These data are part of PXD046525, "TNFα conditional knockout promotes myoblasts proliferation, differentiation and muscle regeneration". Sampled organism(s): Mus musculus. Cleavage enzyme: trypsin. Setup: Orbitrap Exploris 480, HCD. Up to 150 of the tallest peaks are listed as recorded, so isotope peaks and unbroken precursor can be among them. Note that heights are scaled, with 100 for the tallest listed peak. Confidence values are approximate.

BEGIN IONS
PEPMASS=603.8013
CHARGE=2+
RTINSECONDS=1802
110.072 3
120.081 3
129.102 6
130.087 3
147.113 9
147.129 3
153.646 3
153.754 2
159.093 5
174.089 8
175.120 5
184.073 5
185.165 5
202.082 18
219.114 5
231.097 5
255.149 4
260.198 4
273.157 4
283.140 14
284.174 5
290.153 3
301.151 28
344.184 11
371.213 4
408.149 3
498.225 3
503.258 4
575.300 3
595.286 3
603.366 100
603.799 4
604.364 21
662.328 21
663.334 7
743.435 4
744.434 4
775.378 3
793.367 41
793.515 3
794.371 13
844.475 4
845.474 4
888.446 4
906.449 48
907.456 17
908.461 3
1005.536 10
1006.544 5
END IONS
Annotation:
147.113 → y1 +K
284.174 → y2 +H
575.300 → y5 +GFS
662.328 → y6 +S
793.367 → y7 +M
906.449 → y8 +L
1005.536 → y9 +V
503.258 → y9^2+
202.082 → b2 +NS
301.151 → b3 +V
129.102 → y1-H2O
130.087 → y1-NH3
888.446 → y8-H2O
184.073 → b2-H2O
283.140 → b3-H2O
174.089 → a2
273.157 → a3
595.286 → parent-NH3^2+
603.799 → parent^2+
110.072 → imm H
120.081 → imm F
663.334 → y6 13C
794.371 → y7 13C
907.456 → y8 13C
908.461 → y8 13C2
1006.544 → y9 13C
Suggested sequence: NSVLMSGFSHK (high, 99%)
Molecular formula: C52H83N15O16S
Bond coverage: 7 of 10